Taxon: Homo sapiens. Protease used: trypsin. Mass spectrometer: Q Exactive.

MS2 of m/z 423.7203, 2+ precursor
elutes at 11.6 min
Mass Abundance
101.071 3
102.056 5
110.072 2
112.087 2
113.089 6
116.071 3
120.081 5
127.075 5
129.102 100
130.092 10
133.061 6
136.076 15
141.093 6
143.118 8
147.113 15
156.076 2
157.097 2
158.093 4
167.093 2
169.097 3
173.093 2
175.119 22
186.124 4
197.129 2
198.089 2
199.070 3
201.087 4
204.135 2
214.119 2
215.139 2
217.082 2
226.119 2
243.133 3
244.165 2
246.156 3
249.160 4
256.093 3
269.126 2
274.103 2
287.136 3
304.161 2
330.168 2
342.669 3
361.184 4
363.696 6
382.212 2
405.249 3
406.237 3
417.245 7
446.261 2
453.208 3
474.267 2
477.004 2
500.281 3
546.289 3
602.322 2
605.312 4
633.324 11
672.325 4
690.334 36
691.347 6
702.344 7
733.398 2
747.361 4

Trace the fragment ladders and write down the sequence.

Precursor m/z 423.7203, charge 2+, neutral mass 845.426 Da.

y ladder, starting at 19.018 for water plus a proton, read from the C-terminus:
y1 175.119: +156.101 = R
y2 304.161: +129.042 = E
y3 417.245: +113.084 = L/I
y4 546.289: +129.044 = E
y5 633.324: +87.035 = S
y6 690.334: +57.010 = G
What remains between the final y ion and the whole peptide (MH+)? 156.10 = V with the terminal +57.02

b ladder from the N-terminus, baseline proton = 1.007:
b1 157.097: +156.090 = V with the terminal +57.02
b2 214.119: +57.022 = G
b? 672.325: +458.206 = residues left unassigned
Gap from the last b ion to MH+ - H2O: 156.10 = R

For the matched peptide, [+57.0215]-VGSEIER, the calculated mass is 845.424 Da. Caveat: nothing in these steps tells L from I.

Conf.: very likely, 85%
Labelled peaks: 102.06 = immonium E, 112.09 = immonium R-NH3, 129.10 = a1, 157.10 = b1, 158.09 = y1-NH3, 175.12 = y1, 186.12 = a2, 199.07 = internal SE-H2O, 214.12 = b2, 215.14 = internal EI-CO, 217.08 = internal SE, 243.13 = internal EI, 256.09 = internal GSE-H2O, 274.10 = internal GSE, 287.14 = y2-NH3, 304.16 = y2, 330.17 = internal SEI, 417.25 = y3, 546.29 = y4, 633.32 = y5, 672.33 = b6, 690.33 = y6